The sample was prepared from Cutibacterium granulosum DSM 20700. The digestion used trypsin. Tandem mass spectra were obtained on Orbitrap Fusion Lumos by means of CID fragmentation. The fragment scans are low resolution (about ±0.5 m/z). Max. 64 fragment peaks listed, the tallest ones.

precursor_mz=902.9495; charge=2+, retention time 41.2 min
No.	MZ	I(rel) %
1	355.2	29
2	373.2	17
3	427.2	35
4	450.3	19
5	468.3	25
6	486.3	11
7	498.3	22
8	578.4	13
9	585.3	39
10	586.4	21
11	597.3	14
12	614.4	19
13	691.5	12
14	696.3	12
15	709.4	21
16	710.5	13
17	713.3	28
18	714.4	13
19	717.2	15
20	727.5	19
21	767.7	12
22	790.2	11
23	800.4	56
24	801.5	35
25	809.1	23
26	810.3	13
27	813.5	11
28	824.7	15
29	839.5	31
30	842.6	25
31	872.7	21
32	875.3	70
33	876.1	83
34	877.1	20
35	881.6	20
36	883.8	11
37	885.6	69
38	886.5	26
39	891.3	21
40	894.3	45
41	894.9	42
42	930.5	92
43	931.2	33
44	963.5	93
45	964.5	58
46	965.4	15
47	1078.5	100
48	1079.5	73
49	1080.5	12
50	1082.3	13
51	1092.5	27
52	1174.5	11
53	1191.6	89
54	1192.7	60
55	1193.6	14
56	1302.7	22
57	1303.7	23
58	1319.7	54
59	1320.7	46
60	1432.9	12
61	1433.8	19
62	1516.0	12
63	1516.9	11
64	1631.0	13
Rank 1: STLALQLDYSQSAHDR
Estimated confidence: 99%
Other candidates: none in contention
Elemental formula: C76H121N23O28; From protein: Thymidine kinase (L860_04765, A0A9X5LSN7); Position in protein: 16-31; Organism: Cutibacterium granulosum
Interpreted peaks: 427.2 y3; 498.3 y4; 585.3 y5; 713.3 y6; 800.4 y7; 963.5 y8; 1078.5 y9; 1191.6 y10; 1319.7 y11; 809.1 y14++; 373.2 b4; 486.3 b5; 614.4 b6; 727.5 b7; 842.6 b8; 1092.5 b10; 696.3 y6-NH3; 1174.5 y10-NH3; 355.2 b4-H2O; 468.3 b5-H2O; 597.3 b6-NH3; 709.4 b7-H2O; 894.3 precursor-H2O++; 714.4 y6 M+1; 801.5 y7 M+1; 964.5 y8 M+1; 1079.5 y9 M+1; 1192.7 y10 M+1; 1320.7 y11 M+1